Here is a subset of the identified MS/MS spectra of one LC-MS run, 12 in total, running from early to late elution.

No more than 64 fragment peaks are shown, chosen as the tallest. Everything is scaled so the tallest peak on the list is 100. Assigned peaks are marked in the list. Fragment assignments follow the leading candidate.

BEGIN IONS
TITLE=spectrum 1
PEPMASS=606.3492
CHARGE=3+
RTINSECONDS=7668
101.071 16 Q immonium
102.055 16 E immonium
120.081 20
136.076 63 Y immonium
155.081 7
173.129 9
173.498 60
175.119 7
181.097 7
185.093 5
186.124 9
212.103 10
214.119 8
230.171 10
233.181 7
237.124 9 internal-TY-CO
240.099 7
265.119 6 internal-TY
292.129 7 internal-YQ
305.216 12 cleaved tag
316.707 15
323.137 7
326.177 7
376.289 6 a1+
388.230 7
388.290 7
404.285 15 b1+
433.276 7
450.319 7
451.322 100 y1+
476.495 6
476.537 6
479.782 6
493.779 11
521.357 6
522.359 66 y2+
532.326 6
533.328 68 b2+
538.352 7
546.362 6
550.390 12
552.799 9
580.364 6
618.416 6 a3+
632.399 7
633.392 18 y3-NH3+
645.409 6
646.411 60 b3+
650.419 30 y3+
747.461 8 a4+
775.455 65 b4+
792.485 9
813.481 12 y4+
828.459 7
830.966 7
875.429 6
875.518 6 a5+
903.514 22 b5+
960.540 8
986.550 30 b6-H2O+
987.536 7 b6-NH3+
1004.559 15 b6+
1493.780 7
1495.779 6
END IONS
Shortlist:
#1 [+304.2071]-VELEQTYQAK[+304.2071] (confident)
Share of listed intensity explained: 64% | Bonds covered: 9 of 9 | Order taken from the database: none

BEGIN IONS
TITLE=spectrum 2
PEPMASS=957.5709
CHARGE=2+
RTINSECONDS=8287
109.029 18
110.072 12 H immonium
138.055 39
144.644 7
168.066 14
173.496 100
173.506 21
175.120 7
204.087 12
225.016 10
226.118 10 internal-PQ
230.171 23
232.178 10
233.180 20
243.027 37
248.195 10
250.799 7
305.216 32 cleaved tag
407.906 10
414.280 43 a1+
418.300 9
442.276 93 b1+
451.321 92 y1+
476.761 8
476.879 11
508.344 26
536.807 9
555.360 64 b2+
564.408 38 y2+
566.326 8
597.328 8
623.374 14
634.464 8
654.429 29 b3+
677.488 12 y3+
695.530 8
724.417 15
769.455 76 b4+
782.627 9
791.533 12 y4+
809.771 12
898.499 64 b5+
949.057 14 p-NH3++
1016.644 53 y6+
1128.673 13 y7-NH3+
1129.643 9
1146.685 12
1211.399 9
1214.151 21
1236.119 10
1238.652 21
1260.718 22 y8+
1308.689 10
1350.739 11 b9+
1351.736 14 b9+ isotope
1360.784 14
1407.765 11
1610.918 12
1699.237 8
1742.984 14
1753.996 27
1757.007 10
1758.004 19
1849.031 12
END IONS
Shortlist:
#1 [+304.2071]-HLVDEPQNLIK[+304.2071] (confident)
Share of listed intensity explained: 50% | Bonds covered: 9 of 10 | Order taken from the database: P6-Q7

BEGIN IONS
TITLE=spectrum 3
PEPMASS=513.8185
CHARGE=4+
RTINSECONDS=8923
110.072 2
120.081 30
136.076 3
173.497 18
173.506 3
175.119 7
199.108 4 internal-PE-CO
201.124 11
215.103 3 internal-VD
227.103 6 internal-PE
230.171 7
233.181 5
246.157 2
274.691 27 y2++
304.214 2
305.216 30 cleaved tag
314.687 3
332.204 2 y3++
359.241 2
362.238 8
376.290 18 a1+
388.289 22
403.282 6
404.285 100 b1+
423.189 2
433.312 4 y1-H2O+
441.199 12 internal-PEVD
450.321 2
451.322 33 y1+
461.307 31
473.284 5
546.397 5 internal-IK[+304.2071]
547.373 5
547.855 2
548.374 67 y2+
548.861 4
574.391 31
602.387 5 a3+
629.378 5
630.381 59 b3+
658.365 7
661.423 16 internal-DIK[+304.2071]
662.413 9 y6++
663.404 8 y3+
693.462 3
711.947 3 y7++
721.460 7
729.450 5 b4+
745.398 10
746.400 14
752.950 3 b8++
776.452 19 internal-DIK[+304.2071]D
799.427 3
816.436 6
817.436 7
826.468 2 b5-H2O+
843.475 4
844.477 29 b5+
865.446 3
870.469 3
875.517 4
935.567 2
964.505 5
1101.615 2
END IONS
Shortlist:
#1 [+304.2071]-VPEVDIK[+304.2071]DPK[+304.2071] (confident)
Share of listed intensity explained: 61% | Bonds covered: 7 of 9 | Order taken from the database: P2-E3, I6-K7

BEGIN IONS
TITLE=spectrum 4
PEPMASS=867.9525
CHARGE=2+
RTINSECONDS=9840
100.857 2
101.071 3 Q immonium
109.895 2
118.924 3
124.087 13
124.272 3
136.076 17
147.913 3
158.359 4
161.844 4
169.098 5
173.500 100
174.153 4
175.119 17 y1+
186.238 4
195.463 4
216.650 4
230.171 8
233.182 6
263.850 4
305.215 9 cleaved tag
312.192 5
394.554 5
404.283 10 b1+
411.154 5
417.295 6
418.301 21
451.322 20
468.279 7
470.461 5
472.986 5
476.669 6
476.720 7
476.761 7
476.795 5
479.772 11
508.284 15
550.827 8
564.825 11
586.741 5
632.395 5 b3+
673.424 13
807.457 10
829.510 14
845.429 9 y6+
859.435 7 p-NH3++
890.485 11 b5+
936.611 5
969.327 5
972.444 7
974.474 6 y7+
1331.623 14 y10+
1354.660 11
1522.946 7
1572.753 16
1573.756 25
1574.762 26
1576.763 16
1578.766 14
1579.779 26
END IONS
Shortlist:
#1 [+304.2071]-VVEEEWQQIDR (fairly confident)
Share of listed intensity explained: 14% | Bonds covered: 5 of 10 | Order taken from the database: V2-E3, W6-D10

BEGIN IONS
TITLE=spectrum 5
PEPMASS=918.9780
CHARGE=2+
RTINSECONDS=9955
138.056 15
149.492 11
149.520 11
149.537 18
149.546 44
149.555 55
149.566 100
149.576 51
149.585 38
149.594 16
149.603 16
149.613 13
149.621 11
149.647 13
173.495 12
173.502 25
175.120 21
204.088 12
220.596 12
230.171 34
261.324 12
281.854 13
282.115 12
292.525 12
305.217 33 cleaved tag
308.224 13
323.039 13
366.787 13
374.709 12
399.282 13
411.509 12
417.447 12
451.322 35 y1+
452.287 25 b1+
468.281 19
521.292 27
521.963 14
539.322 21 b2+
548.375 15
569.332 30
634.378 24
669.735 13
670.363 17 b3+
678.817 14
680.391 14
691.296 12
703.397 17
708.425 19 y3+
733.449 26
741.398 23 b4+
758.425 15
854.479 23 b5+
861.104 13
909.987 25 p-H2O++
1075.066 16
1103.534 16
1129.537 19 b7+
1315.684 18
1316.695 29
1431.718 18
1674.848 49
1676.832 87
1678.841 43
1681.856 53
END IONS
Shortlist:
#1 [+304.2071]-FSMALC[+57.0215]DQEK[+304.2071] (fairly confident)
Share of listed intensity explained: 16% | Bonds covered: 7 of 9 | Order taken from the database: C6-D7, Q8-E9
Likely co-fragmented peptide: [+304.2071]-TDLVSEEELNNLR [z=2] - 175.120 is y1+ | 521.292 is b2+ | 634.378 is b3+ | 733.449 is b4+ | 758.425 is y6+ | 1103.534 is y9+

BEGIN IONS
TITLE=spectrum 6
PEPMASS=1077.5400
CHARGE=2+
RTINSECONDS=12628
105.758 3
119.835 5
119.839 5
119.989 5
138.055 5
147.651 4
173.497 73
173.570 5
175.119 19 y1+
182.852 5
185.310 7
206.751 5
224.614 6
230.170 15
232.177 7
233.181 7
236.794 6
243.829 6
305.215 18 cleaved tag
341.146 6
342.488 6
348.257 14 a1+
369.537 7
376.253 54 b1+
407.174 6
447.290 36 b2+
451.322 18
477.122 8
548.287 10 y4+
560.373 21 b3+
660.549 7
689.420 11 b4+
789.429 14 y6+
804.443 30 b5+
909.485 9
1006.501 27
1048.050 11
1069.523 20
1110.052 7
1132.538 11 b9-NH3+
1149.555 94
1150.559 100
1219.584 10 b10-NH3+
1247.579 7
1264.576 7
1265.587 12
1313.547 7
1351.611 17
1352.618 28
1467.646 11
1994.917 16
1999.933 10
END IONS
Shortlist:
#1 [+304.2071]-AALEDSNGSSELQEIMR (confident)
Share of listed intensity explained: 29% | Bonds covered: 8 of 16 | Order taken from the database: S6-E11, L12-Q13, E14-M16

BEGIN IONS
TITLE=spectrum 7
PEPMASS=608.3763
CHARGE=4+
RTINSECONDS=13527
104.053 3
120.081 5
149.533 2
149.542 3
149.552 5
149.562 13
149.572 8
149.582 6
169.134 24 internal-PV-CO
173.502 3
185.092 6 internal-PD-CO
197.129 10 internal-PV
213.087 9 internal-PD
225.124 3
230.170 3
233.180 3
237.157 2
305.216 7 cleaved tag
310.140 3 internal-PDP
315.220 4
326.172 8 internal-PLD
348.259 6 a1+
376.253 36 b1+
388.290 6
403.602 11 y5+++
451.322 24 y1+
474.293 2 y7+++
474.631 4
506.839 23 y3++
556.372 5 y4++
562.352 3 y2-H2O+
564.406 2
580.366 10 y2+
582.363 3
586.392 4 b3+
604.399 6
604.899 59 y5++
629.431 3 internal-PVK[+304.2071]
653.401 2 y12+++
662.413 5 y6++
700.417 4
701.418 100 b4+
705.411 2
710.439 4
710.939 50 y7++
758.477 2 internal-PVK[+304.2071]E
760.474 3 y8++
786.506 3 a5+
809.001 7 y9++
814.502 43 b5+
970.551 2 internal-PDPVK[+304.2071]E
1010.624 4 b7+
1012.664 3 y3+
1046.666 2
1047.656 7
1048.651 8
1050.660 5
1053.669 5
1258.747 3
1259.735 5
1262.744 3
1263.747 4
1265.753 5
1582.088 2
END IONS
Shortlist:
#1 [+304.2071]-APLDIPVPDPVK[+304.2071]EK[+304.2071] (confident)
Share of listed intensity explained: 77% | Bonds covered: 13 of 13 | Order taken from the database: none

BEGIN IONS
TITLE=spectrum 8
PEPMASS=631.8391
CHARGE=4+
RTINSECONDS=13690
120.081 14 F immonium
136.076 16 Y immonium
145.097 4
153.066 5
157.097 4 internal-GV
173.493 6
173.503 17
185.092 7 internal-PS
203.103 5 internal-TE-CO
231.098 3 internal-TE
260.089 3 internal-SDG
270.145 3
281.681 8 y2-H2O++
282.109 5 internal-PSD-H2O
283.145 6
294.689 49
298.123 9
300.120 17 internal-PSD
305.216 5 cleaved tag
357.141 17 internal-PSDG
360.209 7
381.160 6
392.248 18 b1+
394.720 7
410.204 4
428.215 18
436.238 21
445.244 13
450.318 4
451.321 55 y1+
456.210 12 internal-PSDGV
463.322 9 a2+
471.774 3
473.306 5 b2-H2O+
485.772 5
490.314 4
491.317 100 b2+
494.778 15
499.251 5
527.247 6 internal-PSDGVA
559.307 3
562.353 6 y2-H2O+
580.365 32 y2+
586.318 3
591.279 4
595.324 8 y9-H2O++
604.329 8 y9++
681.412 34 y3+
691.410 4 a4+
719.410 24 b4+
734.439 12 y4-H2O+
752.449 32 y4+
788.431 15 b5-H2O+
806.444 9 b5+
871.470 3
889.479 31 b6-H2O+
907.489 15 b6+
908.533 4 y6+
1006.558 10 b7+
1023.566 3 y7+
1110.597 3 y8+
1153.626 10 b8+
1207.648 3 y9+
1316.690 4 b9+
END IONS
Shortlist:
#1 [+304.2071]-SVPMSTVFYPSDGVATEK[+304.2071] selected as M+1 (fairly confident)
Share of listed intensity explained: 72% | Bonds covered: 15 of 17 | Order taken from the database: P3-M4, G13-V14

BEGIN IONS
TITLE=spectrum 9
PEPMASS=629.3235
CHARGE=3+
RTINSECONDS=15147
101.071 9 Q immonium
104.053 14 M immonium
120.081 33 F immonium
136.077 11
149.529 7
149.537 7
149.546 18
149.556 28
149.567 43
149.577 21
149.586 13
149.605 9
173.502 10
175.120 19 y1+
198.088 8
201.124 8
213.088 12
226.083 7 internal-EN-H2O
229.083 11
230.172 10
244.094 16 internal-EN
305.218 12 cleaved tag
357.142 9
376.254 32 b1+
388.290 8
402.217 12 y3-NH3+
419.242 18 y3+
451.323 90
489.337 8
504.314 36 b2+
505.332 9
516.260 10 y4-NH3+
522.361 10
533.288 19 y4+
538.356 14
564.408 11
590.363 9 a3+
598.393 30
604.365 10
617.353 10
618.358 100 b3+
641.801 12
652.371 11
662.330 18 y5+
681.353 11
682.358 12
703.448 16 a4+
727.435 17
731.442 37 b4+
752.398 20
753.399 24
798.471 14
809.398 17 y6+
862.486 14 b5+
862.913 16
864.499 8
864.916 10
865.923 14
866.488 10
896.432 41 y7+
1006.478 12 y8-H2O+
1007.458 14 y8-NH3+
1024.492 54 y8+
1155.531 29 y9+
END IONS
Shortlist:
#1 [+304.2071]-AQNIMQSFENPFR (confident)
Share of listed intensity explained: 50% | Bonds covered: 11 of 12 | Order taken from the database: P11-F12

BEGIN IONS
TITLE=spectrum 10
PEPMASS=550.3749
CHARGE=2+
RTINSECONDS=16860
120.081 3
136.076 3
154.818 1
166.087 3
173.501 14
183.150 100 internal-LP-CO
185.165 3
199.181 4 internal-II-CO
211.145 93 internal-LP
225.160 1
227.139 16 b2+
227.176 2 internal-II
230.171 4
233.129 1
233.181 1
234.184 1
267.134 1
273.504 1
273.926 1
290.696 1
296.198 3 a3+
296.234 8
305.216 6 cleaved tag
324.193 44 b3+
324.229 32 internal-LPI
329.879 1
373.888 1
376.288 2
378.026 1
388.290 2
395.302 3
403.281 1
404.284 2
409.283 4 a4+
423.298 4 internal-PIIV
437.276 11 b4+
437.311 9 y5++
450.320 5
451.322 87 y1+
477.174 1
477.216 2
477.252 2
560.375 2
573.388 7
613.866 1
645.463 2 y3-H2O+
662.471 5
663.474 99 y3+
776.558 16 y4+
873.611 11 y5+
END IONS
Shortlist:
#1 [+42.0106]-ALPIIVK[+304.2071] (fairly confident)
Share of listed intensity explained: 86% | Bonds covered: 4 of 6 | Order taken from the database: A1-L2, I5-V6

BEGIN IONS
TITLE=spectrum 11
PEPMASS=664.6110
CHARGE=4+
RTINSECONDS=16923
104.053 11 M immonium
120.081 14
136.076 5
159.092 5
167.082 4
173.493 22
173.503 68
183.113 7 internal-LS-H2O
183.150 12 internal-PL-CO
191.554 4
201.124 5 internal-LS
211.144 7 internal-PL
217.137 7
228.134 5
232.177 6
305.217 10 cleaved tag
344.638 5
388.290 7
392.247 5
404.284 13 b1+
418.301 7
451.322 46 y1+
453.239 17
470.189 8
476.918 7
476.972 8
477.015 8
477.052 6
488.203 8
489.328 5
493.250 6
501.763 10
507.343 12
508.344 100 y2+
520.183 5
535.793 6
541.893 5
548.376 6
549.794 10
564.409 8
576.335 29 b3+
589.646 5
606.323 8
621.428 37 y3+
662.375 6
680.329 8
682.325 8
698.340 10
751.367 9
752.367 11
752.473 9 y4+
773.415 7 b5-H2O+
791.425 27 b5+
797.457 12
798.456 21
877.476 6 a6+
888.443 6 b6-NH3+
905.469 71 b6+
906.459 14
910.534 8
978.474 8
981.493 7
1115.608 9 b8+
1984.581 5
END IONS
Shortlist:
#1 [+304.2071]-VGDSQNPLLSDGDLSTMIGK[+304.2071] (fairly confident)
Share of listed intensity explained: 48% | Bonds covered: 9 of 19 | Order taken from the database: G2-D3, S4-Q5, P7-L8, L9-T16

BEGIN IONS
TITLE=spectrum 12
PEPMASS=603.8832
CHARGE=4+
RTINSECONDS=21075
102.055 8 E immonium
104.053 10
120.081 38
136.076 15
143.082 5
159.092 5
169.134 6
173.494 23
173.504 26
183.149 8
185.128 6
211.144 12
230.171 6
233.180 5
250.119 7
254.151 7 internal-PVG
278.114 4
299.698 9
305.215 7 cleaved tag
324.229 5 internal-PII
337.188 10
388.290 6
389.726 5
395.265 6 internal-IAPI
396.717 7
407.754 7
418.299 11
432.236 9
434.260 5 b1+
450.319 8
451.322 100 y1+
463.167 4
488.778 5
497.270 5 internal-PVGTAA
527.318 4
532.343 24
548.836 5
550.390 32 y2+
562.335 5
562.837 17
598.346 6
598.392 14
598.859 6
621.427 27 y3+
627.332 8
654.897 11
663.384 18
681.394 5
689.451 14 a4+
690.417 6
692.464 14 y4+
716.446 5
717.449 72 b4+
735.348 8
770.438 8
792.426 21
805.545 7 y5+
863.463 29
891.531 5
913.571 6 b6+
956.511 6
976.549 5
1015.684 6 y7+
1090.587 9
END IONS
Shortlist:
#1 [+304.2071]-ELGLPVGTAAIAPIIAAVK[+304.2071] (confident)
Share of listed intensity explained: 40% | Bonds covered: 9 of 18 | Order taken from the database: L2-L4, P5-V6, G7-A12, P13-I14
Likely co-fragmented peptide: [+304.2071]-LNMEAINYMAADGDFK[+304.2071] [z=4] - 532.343 is b2+ | 598.392 is y2+ | 663.384 is b3+ | 770.438 is y4+ | 792.426 is b4+ | 863.463 is b5+ | 976.549 is b6+ | 1090.587 is b7+

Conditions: Sample organism: Mus musculus. Proteins were proteolysed with trypsin. Mass spectrometer: Orbitrap Fusion. Fragmentation method: HCD.